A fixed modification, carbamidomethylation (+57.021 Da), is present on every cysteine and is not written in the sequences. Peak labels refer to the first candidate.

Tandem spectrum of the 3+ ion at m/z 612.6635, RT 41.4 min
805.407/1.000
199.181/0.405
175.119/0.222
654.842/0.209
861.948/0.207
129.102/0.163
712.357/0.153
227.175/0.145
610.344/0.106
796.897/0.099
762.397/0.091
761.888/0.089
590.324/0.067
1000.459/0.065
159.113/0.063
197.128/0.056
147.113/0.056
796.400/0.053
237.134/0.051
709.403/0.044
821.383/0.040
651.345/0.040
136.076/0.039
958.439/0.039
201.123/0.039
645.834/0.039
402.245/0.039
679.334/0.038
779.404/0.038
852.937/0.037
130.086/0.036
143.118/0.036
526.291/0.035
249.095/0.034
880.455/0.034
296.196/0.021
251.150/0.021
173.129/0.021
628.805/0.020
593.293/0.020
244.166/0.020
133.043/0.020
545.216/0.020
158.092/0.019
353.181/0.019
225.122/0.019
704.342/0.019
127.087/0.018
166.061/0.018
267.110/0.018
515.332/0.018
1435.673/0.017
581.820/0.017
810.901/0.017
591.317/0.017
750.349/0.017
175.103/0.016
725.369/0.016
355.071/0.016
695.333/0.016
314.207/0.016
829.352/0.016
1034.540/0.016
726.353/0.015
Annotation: 175.119 is y(1) +R | 610.344 is y(5) | 725.369 is y(6) +D | 526.291 is y(9)++ +GLR | 590.324 is y(10)++ +Q | 654.842 is y(11)++ +E | 712.357 is y(12)++ +D | 761.888 is y(13)++ +V | 805.407 is y(14)++ +S | 861.948 is y(15)++ +L | 227.175 is b(2) +IL | 314.207 is b(3) +S | 158.092 is y(1)-NH3 | 1034.540 is y(9)-NH3 | 645.834 is y(11)-H2O++ | 796.400 is y(14)-H2O++ | 796.897 is y(14)-NH3++ | 852.937 is y(15)-H2O++ | 296.196 is b(3)-H2O | 199.181 is a(2) | 173.129 is internal LS-CO | 201.123 is internal LS | 762.397 is y(13)++ M+1
Top hit: ILSVDEQGLRDNHALR
Conf.: 0.99
Modifications: none
Molecular formula: C77H130N26O26
Calculated mass: 1834.9650 Da
Explained intensity: 70%
Backbone bonds with an ion: 10 of 15
Neutral mass: 1834.969 Da
Order not shown by the fragments: G8-R10, N12-L15

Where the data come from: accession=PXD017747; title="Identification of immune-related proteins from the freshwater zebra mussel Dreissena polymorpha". Origin (species): Dreissena polymorpha. The enzyme used for digestion was trypsin. Run on Q Exactive HF.